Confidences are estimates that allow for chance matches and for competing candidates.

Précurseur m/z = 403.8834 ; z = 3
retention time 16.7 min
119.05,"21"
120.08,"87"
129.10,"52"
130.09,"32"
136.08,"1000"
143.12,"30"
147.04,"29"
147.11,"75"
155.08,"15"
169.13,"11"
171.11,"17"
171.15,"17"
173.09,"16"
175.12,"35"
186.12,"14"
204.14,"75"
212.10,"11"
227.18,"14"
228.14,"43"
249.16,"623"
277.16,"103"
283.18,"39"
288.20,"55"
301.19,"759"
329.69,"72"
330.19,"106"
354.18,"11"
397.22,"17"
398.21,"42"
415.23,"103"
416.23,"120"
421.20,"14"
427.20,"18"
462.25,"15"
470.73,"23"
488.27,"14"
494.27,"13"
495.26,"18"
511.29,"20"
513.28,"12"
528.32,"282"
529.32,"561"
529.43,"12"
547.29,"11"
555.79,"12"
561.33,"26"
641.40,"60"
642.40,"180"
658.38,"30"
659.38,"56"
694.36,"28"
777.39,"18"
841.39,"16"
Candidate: VAVVM[Oxidation]FEDKR (90%)
Elemental formula: C53H88N14O16S
Mass error: +5.0 ppm
Matched intensity: 7%
Observed mass: 1208.628 Da
Residues whose order the peaks leave open: E7-K9
Assignments:
y(1): 175.12
y(4): 547.29
y(5): 694.36
y(6): 841.39
y(6)++: 421.20
y(7)++: 470.73
y(9)++: 555.79
b(2): 171.11
y(6)-CH4SO: 777.39
a(2): 143.12
precursor-NH3+++: 398.21
Imm-F: 120.08
Probably mixed in: YILNPGK, charge 2, m/z 402.74; its peaks: y(1) 147.11, y(2) 204.14, b(2) 277.16, y(3) 301.19, y(4) 415.23, y(5) 528.32, y(6) 641.40

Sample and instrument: The study's record names Nitratidesulfovibrio vulgaris str. Hildenborough and Methanococcus maripaludis S2. The sample: material: whole cells; medium: CCMA medium, anaerobic, 37 °C; time: stationary phase. The digest was prepared with trypsin. Instrument: Orbitrap Exploris 480, HCD.